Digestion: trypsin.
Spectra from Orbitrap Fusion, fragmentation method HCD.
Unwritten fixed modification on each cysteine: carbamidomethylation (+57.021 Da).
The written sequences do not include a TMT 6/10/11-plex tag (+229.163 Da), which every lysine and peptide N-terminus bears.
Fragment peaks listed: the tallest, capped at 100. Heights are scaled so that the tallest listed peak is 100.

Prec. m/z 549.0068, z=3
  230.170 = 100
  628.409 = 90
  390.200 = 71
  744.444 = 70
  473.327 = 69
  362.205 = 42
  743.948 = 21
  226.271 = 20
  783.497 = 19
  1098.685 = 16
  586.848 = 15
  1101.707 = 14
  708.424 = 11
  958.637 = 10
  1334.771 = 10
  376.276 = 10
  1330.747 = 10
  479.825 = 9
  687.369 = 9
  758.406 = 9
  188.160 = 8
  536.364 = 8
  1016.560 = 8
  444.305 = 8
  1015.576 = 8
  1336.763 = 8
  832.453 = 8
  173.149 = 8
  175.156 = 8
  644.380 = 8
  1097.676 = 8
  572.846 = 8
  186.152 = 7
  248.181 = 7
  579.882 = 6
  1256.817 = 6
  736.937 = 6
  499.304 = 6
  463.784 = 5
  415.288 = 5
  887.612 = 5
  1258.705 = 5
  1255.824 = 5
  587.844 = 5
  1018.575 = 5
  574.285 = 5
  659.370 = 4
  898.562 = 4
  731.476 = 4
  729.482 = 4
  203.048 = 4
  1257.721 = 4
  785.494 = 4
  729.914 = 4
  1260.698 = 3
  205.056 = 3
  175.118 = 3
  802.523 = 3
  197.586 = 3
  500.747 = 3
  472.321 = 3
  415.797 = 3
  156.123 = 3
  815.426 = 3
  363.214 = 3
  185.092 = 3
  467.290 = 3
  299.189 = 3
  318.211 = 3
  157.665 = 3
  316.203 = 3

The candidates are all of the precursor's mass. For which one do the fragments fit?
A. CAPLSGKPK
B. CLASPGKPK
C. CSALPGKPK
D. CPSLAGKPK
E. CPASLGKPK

Answer: D
Matched b and y ions: 11 for A, 11 for B, 11 for C, 16 for D and 12 for E.

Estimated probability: 99%
Peak identities:
* 376.276 = y1
* 473.327 = y2
* 415.797 = y3++
* 887.612 = y4
* 444.305 = y4++
* 958.637 = y5
* 479.825 = y5++
* 536.364 = y6++
* 579.882 = y7++
* 628.409 = y8++
* 390.200 = b1
* 574.285 = b3
* 687.369 = b4
* 758.406 = b5
* 815.426 = b6
* 586.848 = b7++
* 362.205 = a1
* 659.370 = a4
* 185.092 = internal PS
* 415.288 = internal GK
* 783.497 = internal PSLAGK
* 230.170 = tag ion